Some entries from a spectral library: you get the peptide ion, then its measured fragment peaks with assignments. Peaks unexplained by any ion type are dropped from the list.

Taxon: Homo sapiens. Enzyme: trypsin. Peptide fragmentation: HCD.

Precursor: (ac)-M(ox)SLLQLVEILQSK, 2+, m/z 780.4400
129.10 -- 20.29 y1-H2O
234.15 -- 14.64 y2
259.07 -- 20.64 b2-H2O
277.08 -- 22.08 b2
372.16 -- 50.93 b3-H2O
390.17 -- 100.00 b3
475.29 -- 12.13 y4
485.24 -- 13.29 b4-H2O
588.38 -- 11.07 y5
717.41 -- 19.42 y6
744.40 -- 14.37 b6
816.48 -- 22.71 y7
929.55 -- 42.53 y8
1040.60 -- 11.28 y9-NH3
1057.61 -- 43.68 y9
1170.70 -- 43.09 y10
Confidence in the match: high

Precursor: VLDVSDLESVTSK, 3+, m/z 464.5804
102.06 -- 39.83 Imm-E
129.10 -- 28.37 y1-H2O
130.09 -- 17.10 y1-NH3
147.11 -- 37.24 y1
159.11 -- 22.90 internal-VS-CO
185.17 -- 58.80 a2
187.11 -- 77.16 internal-VS
201.12 -- 15.10 internal-VT
213.16 -- 29.93 b2
215.10 -- 30.90 internal-DV
216.13 -- 10.68 y2-H2O
229.12 -- 14.60 internal-LD
234.15 -- 50.22 y2
302.13 -- 11.48 internal-DVS
316.15 -- 11.01 internal-SDL
328.19 -- 74.66 b3
335.19 -- 87.91 y3
399.26 -- 17.24 a4
415.22 -- 10.28 internal-LDVS
417.16 -- 16.68 internal-DVSD
427.26 -- 15.45 b4
434.26 -- 20.89 y4
521.29 -- 100.00 y5
611.30 -- 10.31 b6-H2O
629.31 -- 19.31 b6
632.33 -- 29.05 y6-H2O
650.34 -- 64.97 y6
965.48 -- 13.21 y9
Confidence in the match: high

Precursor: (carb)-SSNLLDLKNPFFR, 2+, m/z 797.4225
120.08 -- 10.73 Imm-F
131.04 -- 24.32 b1
175.12 -- 33.23 y1
202.08 -- 14.82 internal-SN
304.13 -- 6.98 a3
314.11 -- 36.18 b3-H2O
332.12 -- 77.73 b3
417.21 -- 10.03 a4
445.20 -- 52.59 b4
566.31 -- 46.68 y4
680.35 -- 60.25 y5
808.45 -- 39.43 y6
921.53 -- 47.14 y7
1036.56 -- 100.00 y8
1149.65 -- 66.36 y9
Confidence in the match: high